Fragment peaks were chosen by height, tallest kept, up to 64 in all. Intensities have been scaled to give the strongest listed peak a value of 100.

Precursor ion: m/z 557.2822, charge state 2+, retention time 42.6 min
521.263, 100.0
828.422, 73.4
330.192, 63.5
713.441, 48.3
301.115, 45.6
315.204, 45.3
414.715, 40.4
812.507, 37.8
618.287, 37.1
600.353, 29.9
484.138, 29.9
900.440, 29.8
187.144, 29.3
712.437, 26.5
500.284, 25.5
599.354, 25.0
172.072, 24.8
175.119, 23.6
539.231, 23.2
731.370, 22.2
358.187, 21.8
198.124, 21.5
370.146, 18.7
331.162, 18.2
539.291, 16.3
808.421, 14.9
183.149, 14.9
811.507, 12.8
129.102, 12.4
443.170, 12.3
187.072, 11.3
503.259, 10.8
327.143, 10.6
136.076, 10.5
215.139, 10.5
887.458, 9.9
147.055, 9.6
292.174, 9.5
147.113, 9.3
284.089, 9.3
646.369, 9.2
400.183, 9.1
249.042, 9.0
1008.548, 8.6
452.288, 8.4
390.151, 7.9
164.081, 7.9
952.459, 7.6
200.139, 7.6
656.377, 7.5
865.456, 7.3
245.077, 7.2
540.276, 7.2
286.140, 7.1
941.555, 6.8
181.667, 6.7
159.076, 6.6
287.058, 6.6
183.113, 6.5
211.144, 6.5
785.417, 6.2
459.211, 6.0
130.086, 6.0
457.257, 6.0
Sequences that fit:
- ADVPLDAQER - 0.99
Mods: none
Chemical formula: C46H76N14O18
Theoretical neutral mass: 1112.5462 Da
Bond coverage: 6 of 9
Species: Mycobacterium tuberculosis
Observed mass: 1112.550 Da
Ion assignments:
159.076 a2
175.119 y1
187.072 b2
286.140 b3
414.715 y7++
503.259 y4
618.287 y5
731.370 y6
828.422 y7
Another precursor seems to contribute: NGEVLVGQPAK (2+, m/z 556.31): y1 147.113, b2 172.072, b3 301.115, y3 315.204, b4 400.183, y5 500.284, y6 599.354, y7 712.437, y8 811.507

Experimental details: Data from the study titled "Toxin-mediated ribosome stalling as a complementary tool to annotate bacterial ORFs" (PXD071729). Derived from Mycobacterium tuberculosis H37Rv. Digestion protease: trypsin. Instrument used: Orbitrap Eclipse.